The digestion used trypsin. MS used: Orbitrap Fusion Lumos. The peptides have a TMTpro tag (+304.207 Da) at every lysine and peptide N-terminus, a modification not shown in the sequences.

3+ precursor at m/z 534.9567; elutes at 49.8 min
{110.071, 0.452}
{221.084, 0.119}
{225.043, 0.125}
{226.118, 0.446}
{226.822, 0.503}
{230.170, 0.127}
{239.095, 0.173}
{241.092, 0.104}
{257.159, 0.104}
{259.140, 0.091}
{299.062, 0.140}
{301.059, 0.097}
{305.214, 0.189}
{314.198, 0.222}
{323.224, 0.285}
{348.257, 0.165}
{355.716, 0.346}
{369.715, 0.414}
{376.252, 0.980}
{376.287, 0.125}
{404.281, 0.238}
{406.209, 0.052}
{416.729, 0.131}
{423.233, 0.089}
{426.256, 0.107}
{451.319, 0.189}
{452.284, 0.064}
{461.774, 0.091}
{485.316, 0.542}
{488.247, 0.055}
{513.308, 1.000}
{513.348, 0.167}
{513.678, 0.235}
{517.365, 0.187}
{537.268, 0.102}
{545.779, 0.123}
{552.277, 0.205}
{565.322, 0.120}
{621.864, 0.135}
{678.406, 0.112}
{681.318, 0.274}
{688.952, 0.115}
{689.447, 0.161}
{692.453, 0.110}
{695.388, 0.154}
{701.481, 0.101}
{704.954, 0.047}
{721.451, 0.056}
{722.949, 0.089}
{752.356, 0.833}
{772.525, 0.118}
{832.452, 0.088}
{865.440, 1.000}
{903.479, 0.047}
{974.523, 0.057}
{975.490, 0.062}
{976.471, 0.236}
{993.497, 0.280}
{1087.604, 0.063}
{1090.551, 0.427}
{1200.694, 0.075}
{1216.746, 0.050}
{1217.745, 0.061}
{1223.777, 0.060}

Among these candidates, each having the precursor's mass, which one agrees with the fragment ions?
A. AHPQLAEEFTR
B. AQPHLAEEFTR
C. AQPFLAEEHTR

A
Match counts for b and y ions: 14 for A, 9 for B and 1 for C.

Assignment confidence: 0.99
Peaks accounted for:
110.071: imm(H)
226.118: int. PQ
257.159: b2++
259.140: y2-NH3+
305.214: cleaved tag
348.257: a1+
369.715: b4++
376.252: b1+
406.209: y3-NH3+
423.233: y3+
426.256: b5++
461.774: b6++
485.316: a2+
488.247: y8-H2O++
513.308: b2+
537.268: y9-NH3++
545.779: y9++
552.277: y4+
681.318: y5+
752.356: y6+
865.440: y7+
975.490: y8-H2O+
976.471: y8-NH3+
993.497: y8+
1090.551: y9+